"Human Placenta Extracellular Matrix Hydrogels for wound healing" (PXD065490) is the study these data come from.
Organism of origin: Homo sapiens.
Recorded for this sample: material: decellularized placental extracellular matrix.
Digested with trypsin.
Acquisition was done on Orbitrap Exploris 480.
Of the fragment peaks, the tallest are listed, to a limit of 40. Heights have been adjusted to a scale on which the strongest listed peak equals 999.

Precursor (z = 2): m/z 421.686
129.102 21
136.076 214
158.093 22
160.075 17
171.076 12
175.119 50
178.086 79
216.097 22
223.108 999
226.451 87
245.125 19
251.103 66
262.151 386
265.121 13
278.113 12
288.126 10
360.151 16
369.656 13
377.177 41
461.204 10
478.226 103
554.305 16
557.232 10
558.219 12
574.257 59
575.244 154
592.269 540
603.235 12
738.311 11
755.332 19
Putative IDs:
- SYNTDSR (high, 99%)
Modified residues: none | Bonds covered: 6 of 6 | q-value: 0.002 | Protein: Nidogen-1 (NID1, P14543) | Location: 381-387 | Order taken from the database: none
Interpreted peaks: 136.076 is immonium Y, 158.093 is y1-NH3, 175.119 is y1, 216.097 is internal NT, 223.108 is a2, 245.125 is y2-NH3, 251.103 is b2, 262.151 is y2, 278.113 is internal YN, 288.126 is y5-NH3^2+, 360.151 is y3-NH3, 369.656 is y6-NH3^2+, 377.177 is y3, 461.204 is y4-NH3, 478.226 is y4, 574.257 is y5-H2O, 575.244 is y5-NH3, 592.269 is y5, 738.311 is y6-NH3, 755.332 is y6